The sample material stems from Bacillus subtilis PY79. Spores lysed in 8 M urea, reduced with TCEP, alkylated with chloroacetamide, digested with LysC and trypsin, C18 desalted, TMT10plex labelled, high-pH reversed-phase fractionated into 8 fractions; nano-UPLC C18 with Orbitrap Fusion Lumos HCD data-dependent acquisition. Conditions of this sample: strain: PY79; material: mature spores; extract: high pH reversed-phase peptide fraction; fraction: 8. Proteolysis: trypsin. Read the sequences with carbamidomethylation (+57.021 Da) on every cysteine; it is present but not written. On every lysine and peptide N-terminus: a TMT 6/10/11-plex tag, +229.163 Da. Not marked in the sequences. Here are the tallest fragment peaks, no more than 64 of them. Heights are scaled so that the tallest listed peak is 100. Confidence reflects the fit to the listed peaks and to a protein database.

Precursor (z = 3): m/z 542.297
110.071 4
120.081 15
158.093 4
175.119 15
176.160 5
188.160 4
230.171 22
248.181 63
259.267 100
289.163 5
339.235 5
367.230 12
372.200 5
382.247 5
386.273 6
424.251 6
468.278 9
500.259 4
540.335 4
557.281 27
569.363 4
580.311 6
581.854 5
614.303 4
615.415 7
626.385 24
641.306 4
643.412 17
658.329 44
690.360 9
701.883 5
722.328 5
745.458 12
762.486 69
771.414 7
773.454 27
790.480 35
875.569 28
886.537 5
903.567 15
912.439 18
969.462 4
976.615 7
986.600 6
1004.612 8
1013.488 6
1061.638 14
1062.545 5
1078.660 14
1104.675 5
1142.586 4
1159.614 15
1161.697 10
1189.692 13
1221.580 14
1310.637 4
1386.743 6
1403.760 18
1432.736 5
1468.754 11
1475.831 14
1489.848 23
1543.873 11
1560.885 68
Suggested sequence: RISGFITGQM(ox)NR
Est. probability: 99%
Mods: oxidation on M10
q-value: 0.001
Source protein: Uncharacterized protein YhcM (yhcM, P54597)
Protein positions: 32-43
Taxon: Bacillus subtilis
Precursor neutral mass: 1623.869 Da
Peptide ends: one end was not made by the enzyme
Residues whose order the peaks leave open: I2-G4
Fragment ions: 120.081: imm(F), 158.093: y1-NH3, 175.119: y1, 230.171: whole tag, 289.163: y2, 372.200: y3-CH4SO, 386.273: b1, 500.259: y4-CH4SO, 557.281: y5-CH4SO, 569.363: b3-NH3, 615.415: a4, 626.385: b4-NH3, 643.412: b4, 658.329: y6-CH4SO, 722.328: y6, 762.486: a5, 771.414: y7-CH4SO, 773.454: b5-NH3, 790.480: b5, 875.569: a6, 886.537: b6-NH3, 903.567: b6, 976.615: a7, 986.600: b7-H2O, 1004.612: b7, 1061.638: b8, 1161.697: a9, 1189.692: b9